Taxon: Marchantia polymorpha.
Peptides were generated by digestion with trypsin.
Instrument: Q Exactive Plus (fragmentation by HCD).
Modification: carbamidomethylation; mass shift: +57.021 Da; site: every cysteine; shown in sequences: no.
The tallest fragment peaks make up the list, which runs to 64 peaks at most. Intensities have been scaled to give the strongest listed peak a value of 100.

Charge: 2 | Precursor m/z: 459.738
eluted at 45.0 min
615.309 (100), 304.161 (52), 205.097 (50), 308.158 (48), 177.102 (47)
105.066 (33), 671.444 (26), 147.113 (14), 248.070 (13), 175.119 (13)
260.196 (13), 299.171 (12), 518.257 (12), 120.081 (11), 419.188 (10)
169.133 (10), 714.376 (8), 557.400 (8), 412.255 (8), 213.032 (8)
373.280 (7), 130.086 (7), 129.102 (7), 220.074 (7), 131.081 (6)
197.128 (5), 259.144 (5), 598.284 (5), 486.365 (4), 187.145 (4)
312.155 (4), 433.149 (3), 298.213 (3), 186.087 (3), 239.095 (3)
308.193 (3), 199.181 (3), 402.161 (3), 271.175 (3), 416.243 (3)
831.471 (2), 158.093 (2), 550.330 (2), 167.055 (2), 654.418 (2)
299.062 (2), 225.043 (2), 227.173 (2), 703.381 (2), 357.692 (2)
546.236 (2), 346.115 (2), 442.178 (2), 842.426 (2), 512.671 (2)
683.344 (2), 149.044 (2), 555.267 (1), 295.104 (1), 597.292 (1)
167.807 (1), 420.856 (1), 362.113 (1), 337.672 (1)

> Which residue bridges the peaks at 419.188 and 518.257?
The residue matching the gap of 99.069 is valine (V), residue mass 99.068.

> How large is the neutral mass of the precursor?
917.461 Da, where the mass equals 2 times (m/z − 1.00728).

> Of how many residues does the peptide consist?
8 amino acid residues.

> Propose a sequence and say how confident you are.
  GFVPVDER (prob. 99%)

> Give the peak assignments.
y1 +R (175.119); y3 +DE (419.188); y4 +V (518.257); y5++ +P (308.158); y6 +V (714.376); y6++ (357.692); b2 +GF (205.097); b6 (615.309); y1-NH3 (158.093); y3-NH3 (402.161); y5-NH3 (598.284); a2 (177.102); int(VP-CO) (169.133); int(VP) (197.128); int(PVD) (312.155); Imm-F (120.081)

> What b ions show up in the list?
b2 and b6.

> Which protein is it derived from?
Dihydrolipoyl dehydrogenase (AXG93_369s1030, A0A176VSI1), residues 387 to 394.

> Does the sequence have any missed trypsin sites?
There are none.

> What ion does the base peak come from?
m/z 615.309 corresponds to b6, i.e. the first 6 residues (GFVPVD), charge 1+.